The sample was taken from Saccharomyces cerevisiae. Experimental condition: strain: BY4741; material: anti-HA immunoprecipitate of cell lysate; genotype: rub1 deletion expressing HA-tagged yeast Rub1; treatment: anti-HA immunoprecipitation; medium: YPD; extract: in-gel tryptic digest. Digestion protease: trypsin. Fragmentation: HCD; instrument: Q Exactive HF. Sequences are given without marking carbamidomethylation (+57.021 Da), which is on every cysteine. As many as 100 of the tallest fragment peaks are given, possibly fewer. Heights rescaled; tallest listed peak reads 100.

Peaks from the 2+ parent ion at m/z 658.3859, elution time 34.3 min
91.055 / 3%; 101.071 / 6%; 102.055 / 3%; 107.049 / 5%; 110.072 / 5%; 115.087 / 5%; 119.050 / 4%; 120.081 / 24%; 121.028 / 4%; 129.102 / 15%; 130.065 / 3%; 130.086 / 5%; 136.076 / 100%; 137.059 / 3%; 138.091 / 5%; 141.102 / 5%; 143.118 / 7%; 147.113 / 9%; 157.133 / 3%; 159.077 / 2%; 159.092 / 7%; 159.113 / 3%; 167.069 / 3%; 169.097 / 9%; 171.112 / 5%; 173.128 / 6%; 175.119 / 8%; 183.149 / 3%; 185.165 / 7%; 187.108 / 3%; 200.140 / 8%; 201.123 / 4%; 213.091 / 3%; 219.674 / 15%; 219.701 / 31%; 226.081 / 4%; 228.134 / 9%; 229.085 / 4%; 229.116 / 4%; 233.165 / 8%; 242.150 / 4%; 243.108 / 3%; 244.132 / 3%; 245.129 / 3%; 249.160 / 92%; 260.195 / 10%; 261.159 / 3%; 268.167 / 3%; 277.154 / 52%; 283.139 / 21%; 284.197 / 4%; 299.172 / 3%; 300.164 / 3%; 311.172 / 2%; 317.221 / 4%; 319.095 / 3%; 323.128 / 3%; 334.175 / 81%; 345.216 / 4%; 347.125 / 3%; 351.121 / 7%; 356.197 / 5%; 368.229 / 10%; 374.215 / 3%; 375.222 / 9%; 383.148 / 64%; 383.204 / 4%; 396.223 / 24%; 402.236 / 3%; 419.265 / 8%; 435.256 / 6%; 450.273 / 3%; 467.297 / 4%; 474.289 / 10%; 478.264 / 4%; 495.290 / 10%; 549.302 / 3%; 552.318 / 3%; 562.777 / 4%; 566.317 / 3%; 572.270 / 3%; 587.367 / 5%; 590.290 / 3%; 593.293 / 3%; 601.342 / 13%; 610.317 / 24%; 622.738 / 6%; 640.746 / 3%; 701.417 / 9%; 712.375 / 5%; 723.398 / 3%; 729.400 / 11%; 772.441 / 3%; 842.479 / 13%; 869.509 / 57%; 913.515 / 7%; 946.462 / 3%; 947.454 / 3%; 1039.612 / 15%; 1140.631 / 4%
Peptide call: YLGLPANLVDLK
Confidence: 99%
Other candidates: none close
Elemental formula: C62H102N14O17; Theoretical neutral mass: 1314.7547 Da; Precursor mass error: +1.9 ppm; Matched intensity: 62%; Bond coverage: 9 of 11; Measured neutral mass: 1314.757 Da; Order taken from the database: Y1-L2, P5-A6
Annotated peaks:
ion	m/z
y1-H2O	129.102
y1-NH3	130.086
immonium Y	136.076
PA-CO internal	141.102
LG-CO internal	143.118
y1	147.113
PA internal	169.097
LG internal	171.112
NL-CO internal	200.140
DL-CO internal	201.123
NL internal	228.134
DL internal	229.116
a2	249.160
y2	260.195
GLP internal	268.167
b2	277.154
PAN internal	283.139
LGL internal	284.197
ANL internal	299.172
b3	334.175
y3	375.222
LPAN internal	396.223
y8++	435.256
y4	474.289
PANLV internal	495.290
y5	587.367
PANLVD internal	610.317
y6	701.417
b7-NH3	712.375
b7	729.400
b8	842.479
y8	869.509
y10	1039.612